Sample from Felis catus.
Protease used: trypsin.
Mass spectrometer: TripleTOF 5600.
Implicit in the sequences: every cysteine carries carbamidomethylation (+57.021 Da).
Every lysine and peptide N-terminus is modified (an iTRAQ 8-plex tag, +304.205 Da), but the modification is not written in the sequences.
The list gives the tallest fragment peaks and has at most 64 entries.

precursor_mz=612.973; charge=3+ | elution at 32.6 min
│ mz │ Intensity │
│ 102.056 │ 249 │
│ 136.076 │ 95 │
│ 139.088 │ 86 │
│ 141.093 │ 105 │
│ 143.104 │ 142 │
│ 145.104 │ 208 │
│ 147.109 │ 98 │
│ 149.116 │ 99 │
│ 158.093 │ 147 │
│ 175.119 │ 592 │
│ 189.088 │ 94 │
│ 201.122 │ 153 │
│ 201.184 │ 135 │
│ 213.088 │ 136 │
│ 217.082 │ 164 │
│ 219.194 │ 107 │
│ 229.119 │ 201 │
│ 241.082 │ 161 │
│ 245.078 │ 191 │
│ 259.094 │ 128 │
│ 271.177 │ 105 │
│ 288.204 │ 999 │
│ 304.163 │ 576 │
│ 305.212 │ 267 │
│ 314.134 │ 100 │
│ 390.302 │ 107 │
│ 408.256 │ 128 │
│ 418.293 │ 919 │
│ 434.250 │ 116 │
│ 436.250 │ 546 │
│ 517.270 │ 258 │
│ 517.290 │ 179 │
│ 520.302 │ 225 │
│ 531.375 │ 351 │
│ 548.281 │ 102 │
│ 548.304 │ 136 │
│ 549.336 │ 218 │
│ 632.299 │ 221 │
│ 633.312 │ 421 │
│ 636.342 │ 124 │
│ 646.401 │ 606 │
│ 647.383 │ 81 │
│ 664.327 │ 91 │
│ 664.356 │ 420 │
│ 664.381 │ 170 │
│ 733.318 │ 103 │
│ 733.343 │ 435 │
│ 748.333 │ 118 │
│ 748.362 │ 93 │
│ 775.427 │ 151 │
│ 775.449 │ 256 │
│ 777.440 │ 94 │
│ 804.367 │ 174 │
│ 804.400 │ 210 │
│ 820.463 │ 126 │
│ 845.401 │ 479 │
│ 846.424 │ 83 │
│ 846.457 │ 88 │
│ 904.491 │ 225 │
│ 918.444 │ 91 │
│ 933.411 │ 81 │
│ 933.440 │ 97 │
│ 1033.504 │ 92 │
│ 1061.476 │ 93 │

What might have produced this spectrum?
LLDEEEATDNDLR
Conf.: very strong, 99%
Alternative assignments: none

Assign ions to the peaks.
102.056 (imm. E); 158.093 (y1-NH3); 175.119 (y1); 271.177 (y2-NH3); 288.204 (y2); 305.212 (whole tag); 390.302 (a1); 418.293 (b1); 517.270 (y4); 531.375 (b2); 632.299 (y5); 646.401 (b3); 733.343 (y6); 775.449 (b4); 804.400 (y7); 904.491 (b5); 933.440 (y8)

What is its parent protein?
BRO1 domain-containing protein (PDCD6IP, A0ABI7WEA7), residues 457 to 469.